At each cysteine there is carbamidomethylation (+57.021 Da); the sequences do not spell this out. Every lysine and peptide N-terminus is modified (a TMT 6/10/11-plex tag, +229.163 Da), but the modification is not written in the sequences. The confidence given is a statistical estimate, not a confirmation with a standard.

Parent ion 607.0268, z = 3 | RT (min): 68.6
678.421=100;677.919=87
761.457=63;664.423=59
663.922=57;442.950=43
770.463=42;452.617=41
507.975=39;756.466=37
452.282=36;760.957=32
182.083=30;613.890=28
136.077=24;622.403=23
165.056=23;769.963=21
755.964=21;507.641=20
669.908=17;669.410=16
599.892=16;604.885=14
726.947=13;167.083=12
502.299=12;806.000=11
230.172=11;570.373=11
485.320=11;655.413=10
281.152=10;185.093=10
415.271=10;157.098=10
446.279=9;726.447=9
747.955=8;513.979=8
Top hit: RKPELGSQPSVY [99%]
PTMs: only the fixed ones | Molecular formula: C76[13C]8H137N19[15N]2O23 | Error: +9.9 ppm | Backbone bonds with an ion: 7 of 11 | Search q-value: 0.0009 | Protein's organism: Desulfitobacterium hafniense
Marked peaks:
b8++ M+1	678.421
b8++	677.919
b10-H2O++	760.957
y1	182.083
b7++	613.890
imm. Y	136.077
b10++	769.963
b8-NH3++ M+1	669.908
b8-NH3++	669.410
b7-H2O++	604.885
b9++ M+1	726.947
cleaved tag	230.172
b6++	570.373
b4++	485.320
y2	281.152
b9++	726.447

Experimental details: Sample from Desulfitobacterium hafniense DCB-2. Proteolytic enzyme: trypsin. Precursors were fragmented using HCD; instrument: Orbitrap Fusion Lumos.